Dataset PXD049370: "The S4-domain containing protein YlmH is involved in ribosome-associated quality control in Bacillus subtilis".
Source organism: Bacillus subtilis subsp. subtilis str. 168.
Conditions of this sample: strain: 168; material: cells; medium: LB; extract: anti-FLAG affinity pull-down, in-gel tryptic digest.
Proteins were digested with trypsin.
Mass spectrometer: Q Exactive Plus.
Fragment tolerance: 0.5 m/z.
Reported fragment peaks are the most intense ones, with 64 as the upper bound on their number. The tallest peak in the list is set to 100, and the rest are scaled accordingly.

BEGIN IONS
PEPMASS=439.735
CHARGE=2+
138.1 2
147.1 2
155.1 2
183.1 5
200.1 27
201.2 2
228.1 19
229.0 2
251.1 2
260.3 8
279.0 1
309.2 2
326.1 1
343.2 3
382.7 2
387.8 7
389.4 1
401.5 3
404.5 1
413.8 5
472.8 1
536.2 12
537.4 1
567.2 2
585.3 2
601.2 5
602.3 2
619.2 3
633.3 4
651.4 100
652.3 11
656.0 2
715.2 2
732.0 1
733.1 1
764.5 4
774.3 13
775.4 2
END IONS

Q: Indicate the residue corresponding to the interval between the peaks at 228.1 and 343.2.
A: A residue mass of 115.0, that of aspartate (D), matches the observed gap of 115.1.

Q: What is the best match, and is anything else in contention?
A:
#1 NLDFELK - high, 98%

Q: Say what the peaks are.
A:
mz,ion
147.1,y1
260.3,y2
536.2,y4
651.4,y5
764.5,y6
382.7,y6^2
228.1,b2
343.2,b3
619.2,b5
633.3,y5-H2O
601.2,b5-H2O
200.1,a2
537.4,y4 iso1
652.3,y5 iso1

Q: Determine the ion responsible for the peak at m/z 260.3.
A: The m/z 260.3 peak is y2, meaning the last 2 residues (LK), charge 1+.